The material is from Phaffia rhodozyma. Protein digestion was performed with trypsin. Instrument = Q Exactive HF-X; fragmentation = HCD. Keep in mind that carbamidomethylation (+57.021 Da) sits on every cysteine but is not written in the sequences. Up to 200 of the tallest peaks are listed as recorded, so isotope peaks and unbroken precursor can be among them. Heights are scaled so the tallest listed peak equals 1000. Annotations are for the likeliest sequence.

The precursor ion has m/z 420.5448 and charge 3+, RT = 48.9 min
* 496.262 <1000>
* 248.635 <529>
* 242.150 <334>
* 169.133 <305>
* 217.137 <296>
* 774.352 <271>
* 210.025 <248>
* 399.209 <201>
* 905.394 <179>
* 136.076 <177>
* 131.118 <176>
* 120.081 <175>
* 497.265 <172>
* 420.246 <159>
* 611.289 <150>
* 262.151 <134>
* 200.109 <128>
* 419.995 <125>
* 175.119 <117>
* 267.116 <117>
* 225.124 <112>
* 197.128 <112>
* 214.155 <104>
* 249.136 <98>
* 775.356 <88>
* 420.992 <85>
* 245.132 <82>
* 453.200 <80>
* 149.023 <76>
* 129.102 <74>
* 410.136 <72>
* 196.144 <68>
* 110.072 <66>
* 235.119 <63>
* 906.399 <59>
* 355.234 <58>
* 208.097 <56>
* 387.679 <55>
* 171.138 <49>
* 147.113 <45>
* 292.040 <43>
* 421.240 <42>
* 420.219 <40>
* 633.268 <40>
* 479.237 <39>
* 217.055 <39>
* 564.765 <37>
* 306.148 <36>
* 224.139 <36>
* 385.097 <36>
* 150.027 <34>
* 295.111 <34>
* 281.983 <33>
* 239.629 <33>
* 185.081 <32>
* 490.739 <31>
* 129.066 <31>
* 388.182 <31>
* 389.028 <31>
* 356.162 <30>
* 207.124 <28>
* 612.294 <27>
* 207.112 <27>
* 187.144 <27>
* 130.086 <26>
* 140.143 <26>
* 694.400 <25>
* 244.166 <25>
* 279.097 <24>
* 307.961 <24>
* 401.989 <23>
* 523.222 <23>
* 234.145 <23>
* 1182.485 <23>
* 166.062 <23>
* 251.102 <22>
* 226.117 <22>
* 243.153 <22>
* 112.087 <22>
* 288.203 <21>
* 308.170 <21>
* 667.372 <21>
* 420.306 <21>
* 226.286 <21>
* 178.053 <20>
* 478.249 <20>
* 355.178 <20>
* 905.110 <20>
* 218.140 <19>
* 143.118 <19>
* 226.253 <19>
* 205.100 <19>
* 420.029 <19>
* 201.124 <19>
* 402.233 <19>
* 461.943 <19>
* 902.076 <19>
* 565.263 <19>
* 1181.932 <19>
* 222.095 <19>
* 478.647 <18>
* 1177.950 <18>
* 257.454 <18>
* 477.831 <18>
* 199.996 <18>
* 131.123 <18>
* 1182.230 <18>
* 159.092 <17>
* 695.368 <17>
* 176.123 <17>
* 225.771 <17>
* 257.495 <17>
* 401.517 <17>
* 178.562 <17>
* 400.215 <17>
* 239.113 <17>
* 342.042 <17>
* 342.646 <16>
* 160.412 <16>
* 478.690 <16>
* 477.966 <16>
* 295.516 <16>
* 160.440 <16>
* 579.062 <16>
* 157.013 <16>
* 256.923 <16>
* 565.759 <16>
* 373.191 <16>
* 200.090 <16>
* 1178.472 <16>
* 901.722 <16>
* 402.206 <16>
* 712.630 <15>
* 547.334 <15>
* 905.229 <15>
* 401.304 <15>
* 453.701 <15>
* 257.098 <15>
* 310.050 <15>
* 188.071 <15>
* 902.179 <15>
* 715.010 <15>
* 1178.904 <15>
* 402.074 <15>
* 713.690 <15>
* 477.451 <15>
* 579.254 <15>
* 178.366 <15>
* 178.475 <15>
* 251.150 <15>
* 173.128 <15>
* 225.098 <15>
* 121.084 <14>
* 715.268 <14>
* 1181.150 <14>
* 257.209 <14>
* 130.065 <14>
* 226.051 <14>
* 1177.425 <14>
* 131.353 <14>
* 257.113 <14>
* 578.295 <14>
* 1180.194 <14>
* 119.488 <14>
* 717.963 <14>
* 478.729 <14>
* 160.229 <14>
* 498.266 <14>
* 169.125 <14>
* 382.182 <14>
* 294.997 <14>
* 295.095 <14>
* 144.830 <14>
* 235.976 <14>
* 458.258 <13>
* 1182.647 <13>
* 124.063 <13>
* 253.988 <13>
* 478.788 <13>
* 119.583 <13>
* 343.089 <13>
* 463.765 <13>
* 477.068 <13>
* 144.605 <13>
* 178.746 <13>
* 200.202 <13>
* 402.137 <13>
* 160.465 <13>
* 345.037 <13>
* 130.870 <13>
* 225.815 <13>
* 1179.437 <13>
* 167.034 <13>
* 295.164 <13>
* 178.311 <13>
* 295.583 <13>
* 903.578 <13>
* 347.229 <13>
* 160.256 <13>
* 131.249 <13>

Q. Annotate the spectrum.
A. y1 +R 175.119; y2 +S 262.151; y3 +H 399.209; y3^2 200.109; y4 +P 496.262; y4^2 248.635; y5 +D 611.289; y5^2 306.148; y6 +Y 774.352; y6^2 387.679; y7 +M 905.394; y7^2 453.200; b2 +IQ 242.150; b3 +I 355.234; y3-NH3 382.182; y4-H2O 478.249; y4-NH3 479.237; y4-H2O^2 239.629; y9-H2O^2 564.765; b2-H2O 224.139; b2-NH3 225.124; b8-H2O^2 490.739; a2 214.155; int(PH-CO) 207.124; int(IM-CO) 217.137; int(HS) 225.098; int(PH) 235.119; int(IM) 245.132; int(YD-CO) 251.102; int(MY-CO) 267.116; int(YD) 279.097; int(MY) 295.111; int(QIM) 373.191; int(MYD) 410.136; int(IMYD) 523.222; imm H 110.072; imm R-NH3 112.087; imm Y 136.076; y1 isotope 176.123; int(IM-CO) isotope 218.140; b2 isotope 243.153; y4^2 isotope 249.136; y6^2 isotope 388.182; y3 isotope 400.215; y7^2 isotope 453.701; y4 isotope 497.265; y4 2nd isotope 498.266; y9-H2O^2 isotope 565.263; y9-H2O^2 2nd isotope 565.759; y5 isotope 612.294; y6 isotope 775.356; y7 isotope 906.399

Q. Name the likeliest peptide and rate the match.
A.
- IQIMYDPHSR: 99%

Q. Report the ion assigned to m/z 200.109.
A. That's y3^2 at m/z 200.109, in other words the last 3 residues (HSR), charge 2+.

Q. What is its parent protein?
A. Related to transformer-2 protein homolog (A0A0F7SMX7), residues 105 to 114.

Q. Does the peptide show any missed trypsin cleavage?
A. Zero.

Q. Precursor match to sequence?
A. Error -0.2 ppm vs. calculated m/z 420.5449.